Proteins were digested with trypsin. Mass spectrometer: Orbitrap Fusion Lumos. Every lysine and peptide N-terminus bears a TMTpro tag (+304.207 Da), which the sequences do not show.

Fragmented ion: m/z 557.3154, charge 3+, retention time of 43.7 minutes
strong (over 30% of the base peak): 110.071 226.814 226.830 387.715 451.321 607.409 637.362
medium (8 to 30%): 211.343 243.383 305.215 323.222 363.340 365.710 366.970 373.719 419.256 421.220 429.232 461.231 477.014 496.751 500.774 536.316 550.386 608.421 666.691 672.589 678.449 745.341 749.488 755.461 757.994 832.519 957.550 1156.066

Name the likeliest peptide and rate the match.
AFNHM(+15.99)AAGVK (99%)

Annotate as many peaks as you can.
637.362 → b3
387.715 → b4(2+)
451.321 → y1
110.071 → imm H
607.409 → y3
461.231 → b5(2+)
749.488 → y5
678.449 → y4
305.215 → whole tag
496.751 → b6(2+)
832.519 → y6-64
550.386 → y2

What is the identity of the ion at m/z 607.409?
The peak at m/z 607.409 is assigned to y3, which represents the last 3 residues (GVK), charge 1+.

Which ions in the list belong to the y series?
y1, y2, y3, y4 and y5.

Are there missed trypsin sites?
No site was missed.

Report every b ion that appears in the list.
b3, b4, b5 and b6.